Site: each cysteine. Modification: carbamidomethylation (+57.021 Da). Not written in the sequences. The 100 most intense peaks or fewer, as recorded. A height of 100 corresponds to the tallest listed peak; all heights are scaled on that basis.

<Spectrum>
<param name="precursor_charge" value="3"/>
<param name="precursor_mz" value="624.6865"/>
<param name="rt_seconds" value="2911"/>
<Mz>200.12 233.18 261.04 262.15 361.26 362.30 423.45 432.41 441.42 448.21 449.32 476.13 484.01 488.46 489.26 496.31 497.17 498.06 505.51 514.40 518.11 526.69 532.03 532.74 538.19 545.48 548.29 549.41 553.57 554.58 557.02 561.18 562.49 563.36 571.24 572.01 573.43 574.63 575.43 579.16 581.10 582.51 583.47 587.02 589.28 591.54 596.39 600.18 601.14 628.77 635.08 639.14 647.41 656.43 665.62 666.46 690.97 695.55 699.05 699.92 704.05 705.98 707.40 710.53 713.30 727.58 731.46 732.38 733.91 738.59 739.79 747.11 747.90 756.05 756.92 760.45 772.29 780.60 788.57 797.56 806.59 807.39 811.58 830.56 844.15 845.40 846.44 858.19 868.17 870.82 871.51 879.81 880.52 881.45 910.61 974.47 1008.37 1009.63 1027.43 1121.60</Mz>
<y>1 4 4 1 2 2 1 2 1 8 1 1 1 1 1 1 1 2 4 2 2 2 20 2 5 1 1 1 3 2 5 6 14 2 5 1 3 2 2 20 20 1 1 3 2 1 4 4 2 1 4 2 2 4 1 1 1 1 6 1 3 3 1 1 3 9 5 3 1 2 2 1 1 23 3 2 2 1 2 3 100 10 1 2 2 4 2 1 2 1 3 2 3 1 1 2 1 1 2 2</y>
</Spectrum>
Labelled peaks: 448.21 is y4, 561.18 is y5, 731.46 is y7, 845.40 is y8, 557.02 is y11 2+, 635.08 is y12 2+, 699.05 is y13 2+, 727.58 is y14 2+, 756.05 is y15 2+, 806.59 is y16 2+, 261.04 is b2, 571.24 is b11 2+, 656.43 is b13 2+, 532.03 is y16-H2O 3+, 581.10 is y17-H2O 3+, 562.49 is b11-H2O 2+, 233.18 is a2, 449.32 is y4 M+1, 732.38 is y7 M+1, 846.44 is y8 M+1
Proposed sequence: LFTGGQRPAVNIGLSVSR
Confidence: 0.99
Modifications: none | Calculated monoisotopic mass: 1871.0377 Da | Mass error: -0.0 ppm | Intensity explained: 58% | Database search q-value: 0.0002 | Source protein: ATPase alpha subunit (TCDM_07023, V5AVB0) | Protein positions: 390-407 | Protein's organism: Trypanosoma cruzi | Order taken from the database: L1-F2, P8-V10, I12-G13, S15-R18

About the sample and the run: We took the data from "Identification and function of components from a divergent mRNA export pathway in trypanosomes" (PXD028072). The sample derives from Trypanosoma cruzi Dm28c. Sample conditions: strain: Dm28c; genotype: wild type. Digestion protease: trypsin. Data were collected on LTQ Orbitrap XL ETD. Fragment tolerance: 0.5 m/z.